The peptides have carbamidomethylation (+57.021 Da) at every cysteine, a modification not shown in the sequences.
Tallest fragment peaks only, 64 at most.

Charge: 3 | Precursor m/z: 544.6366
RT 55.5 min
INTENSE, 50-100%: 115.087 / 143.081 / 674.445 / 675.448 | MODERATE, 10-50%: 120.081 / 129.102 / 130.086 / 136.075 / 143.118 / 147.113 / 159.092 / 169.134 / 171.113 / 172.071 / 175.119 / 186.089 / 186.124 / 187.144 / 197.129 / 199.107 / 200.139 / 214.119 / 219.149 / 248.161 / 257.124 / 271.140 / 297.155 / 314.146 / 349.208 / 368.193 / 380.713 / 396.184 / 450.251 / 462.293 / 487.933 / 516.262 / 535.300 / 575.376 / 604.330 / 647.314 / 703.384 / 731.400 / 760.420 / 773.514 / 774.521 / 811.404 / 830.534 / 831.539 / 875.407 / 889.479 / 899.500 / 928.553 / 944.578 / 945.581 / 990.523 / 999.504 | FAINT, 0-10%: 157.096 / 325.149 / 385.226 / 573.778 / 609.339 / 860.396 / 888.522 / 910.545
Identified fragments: 147.113 y_1 +K, 609.339 y_11^2, 731.400 y_13^2 +PF, 487.933 y_13^3, 171.113 b_2 +GI, 129.102 y_1-18, 130.086 y_1-17, 200.139 y_2-18, 143.118 a_2, 120.081 imm. F
Proposed peptide: GIPFKGQM[+15.9949]LNQIAAK [0.60]
Observed mass: 1630.888 Da

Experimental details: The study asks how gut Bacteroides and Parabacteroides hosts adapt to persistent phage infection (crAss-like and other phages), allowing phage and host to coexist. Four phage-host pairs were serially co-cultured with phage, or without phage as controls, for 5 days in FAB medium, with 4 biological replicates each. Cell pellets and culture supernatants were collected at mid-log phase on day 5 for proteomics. The digesting enzyme was trypsin. Fragment spectra were generated by HCD and measured on Orbitrap Exploris 480.